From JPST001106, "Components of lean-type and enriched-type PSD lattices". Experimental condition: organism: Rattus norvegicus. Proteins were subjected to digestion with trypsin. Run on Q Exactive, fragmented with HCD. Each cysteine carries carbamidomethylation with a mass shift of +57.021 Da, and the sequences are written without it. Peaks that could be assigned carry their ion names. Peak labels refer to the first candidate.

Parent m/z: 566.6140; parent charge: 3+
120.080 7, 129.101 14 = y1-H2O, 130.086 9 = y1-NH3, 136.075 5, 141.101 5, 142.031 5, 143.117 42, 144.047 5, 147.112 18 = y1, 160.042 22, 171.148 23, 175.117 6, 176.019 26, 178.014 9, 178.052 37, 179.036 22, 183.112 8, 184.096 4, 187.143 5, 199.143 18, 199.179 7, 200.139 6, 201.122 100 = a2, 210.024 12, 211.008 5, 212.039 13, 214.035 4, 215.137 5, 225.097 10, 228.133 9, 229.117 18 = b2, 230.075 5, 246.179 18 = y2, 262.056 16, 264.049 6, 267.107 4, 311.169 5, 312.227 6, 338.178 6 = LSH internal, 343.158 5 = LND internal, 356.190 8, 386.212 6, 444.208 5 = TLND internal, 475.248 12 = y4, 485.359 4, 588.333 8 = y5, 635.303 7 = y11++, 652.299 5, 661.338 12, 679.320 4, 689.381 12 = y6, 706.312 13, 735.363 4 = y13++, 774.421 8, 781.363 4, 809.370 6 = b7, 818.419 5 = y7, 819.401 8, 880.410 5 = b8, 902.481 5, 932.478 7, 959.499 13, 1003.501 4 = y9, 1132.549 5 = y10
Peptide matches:
  DLLSHENAETLNDVK	99%
Modified residues: none; Elemental formula: C71H116N20O28; Intensity explained: 36%; Backbone bonds with an ion: 11 of 14; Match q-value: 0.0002; Measured neutral mass: 1696.820 Da